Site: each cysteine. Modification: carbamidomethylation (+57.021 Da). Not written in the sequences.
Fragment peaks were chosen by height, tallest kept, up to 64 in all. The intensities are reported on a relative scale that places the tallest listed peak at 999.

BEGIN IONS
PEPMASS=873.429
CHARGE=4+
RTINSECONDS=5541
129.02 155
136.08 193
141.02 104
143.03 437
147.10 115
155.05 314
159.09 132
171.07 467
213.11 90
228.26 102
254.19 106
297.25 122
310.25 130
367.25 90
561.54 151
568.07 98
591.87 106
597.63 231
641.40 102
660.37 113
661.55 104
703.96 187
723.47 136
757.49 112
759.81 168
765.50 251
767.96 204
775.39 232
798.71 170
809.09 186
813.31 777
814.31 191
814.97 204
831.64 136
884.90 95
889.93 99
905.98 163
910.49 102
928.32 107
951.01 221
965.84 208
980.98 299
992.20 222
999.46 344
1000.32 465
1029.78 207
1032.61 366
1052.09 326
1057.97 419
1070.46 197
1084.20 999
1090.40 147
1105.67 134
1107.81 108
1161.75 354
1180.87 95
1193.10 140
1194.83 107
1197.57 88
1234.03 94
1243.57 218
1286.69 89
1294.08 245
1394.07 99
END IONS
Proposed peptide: AVAPGVTTDELDRIAHEYMIDHGAYPSTLGYK
Probability: 0.90
Mods: none | Theoretical neutral mass: 3489.6875 Da | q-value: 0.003 | Organism: Mycolicibacterium smegmatis
Peaks accounted for:
- y1 +K, 147.10
- y2 +Y, 310.25
- y3 +G, 367.25
- y7, 765.50
- y8 +Y, 928.32
- y9 +A, 999.46
- y20^2, 1161.75
- y21^3 +D, 813.31
- y27^3, 1032.61
- y30^3 +APG, 1107.81
- b2 +AV, 171.07
- b23^3, 831.64
- y1-18, 129.02
- y8-18, 910.49
- b16-18^2, 814.97
- a2, 143.03
- imm. Y, 136.08

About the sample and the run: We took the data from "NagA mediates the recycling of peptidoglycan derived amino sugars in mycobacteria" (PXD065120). Taxon: Mycolicibacterium smegmatis. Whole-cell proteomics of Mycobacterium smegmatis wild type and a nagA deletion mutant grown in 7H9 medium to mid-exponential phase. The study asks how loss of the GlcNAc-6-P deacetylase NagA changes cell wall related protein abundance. Sample conditions: material: whole cells; medium: Middlebrook 7H9; time: mid-exponential phase (OD600 0.8); genotype: wild type. Cleaved with trypsin. Which instrument? Orbitrap Fusion. MS2 resolution: low (0.5 m/z tolerance).